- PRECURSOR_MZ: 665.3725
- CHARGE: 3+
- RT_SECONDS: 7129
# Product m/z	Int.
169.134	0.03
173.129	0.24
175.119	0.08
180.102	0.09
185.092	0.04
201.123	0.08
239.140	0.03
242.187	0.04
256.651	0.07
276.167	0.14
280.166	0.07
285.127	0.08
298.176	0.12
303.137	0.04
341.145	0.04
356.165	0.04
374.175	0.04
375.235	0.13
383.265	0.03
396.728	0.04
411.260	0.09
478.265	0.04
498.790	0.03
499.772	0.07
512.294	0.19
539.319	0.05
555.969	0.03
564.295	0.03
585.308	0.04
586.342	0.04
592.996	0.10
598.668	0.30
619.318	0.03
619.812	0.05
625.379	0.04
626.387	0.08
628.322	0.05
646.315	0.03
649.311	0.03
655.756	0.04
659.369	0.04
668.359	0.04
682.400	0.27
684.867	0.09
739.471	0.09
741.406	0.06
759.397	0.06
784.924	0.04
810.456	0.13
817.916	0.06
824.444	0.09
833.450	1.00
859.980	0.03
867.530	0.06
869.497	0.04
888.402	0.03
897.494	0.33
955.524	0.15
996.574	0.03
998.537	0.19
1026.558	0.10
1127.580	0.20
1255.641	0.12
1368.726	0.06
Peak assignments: 175.119 is y1 +R; 276.167 is y2 +T; 375.235 is y3 +V; 512.294 is y4 +H; 256.651 is y4^2; 625.379 is y5 +L; 682.400 is y6 +G; 810.456 is y7 +Q; 897.494 is y8 +S; 998.537 is y9 +T; 499.772 is y9^2; 1127.580 is y10 +E; 564.295 is y10^2; 1255.641 is y11 +Q; 628.322 is y11^2; 1368.726 is y12 +L; 684.867 is y12^2; 741.406 is y13^2 +L; 784.924 is y14^2 +S; 833.450 is y15^2 +P; 555.969 is y15^3; 598.668 is y16^3 +K; 201.123 is b2 +SL; 626.387 is b6; 739.471 is b7 +L; 867.530 is b8 +Q; 996.574 is b9 +E; 498.790 is b9^2; 859.980 is b16^2; 396.728 is y7-H2O^2; 619.318 is y11-H2O^2; 619.812 is y11-NH3^2; 824.444 is y15-H2O^2; 173.129 is a2; 659.369 is parent-H2O^3; 185.092 is internal PS; 242.187 is internal LK; 280.166 is internal PSL-H2O; 298.176 is internal PSL; 411.260 is internal PSLL; 539.319 is internal PSLLQ; 668.359 is internal PSLLQE
Candidate: SLKPSLLQETSQGLHVTR
Confidence: almost certain
Calculated mass: 1993.0956 Da
Bond coverage: 16 of 17
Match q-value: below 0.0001
Taxon: Drosophila melanogaster
Measured neutral mass: 1993.096 Da

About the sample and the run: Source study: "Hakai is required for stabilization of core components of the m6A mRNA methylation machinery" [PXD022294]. Organism of origin: Drosophila melanogaster. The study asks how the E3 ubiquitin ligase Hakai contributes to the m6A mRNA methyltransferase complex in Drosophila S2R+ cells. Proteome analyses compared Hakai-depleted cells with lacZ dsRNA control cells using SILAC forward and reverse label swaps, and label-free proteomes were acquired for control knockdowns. The sample: strain: S2R+; material: cells; genotype: control knockdown (lacZ dsRNA). The digesting enzyme was trypsin. Mass spectrometer: Q Exactive Plus. Fragmentation method: HCD.